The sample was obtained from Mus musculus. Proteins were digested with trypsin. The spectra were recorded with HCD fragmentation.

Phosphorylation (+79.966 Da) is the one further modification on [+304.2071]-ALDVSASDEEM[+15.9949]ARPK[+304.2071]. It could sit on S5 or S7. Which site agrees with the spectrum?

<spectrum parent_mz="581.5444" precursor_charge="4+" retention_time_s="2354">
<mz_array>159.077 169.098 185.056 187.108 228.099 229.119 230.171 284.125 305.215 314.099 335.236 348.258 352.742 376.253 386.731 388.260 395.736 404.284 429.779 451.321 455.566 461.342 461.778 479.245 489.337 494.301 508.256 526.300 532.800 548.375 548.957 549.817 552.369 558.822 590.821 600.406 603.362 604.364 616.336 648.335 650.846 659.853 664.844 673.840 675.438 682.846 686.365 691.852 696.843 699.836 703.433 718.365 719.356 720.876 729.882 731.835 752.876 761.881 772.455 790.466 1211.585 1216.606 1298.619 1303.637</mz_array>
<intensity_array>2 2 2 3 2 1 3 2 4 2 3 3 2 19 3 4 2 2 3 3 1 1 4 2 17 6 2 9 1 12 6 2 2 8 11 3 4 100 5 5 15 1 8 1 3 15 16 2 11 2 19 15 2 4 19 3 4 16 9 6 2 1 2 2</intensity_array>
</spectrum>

The residue carrying it is S7: [+304.2071]-ALDVSAS[+79.9663]DEEM[+15.9949]ARPK[+304.2071]. y9^2 at 731.835 and b5 at 790.466 can be explained by S7 but not by S5.

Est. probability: 0.99
Peak labels: y1 451.321, y2 548.375, y3^2 352.742, y4^2 388.260, y5^2 461.778, y6^2 526.300, y7^2 590.821, y8^2 648.335, y9^2 731.835, b1 376.253, b2 489.337, b3 604.364, b4 703.433, b5 790.466, y5-64^2 429.779, y6-64^2 494.301, y7-64^2 558.822, y8-64^2 616.336, y9-98^2 682.846, y9-64^2 699.836, y10-98^2 718.365, y11-98^2 761.881, b5-18 772.455, b10-98 1303.637, a1 348.258, a2 461.342, a4 675.438, internal SA 159.077, internal VS-18 169.098, internal VS 187.108, internal LD 229.119, cleaved tag 305.215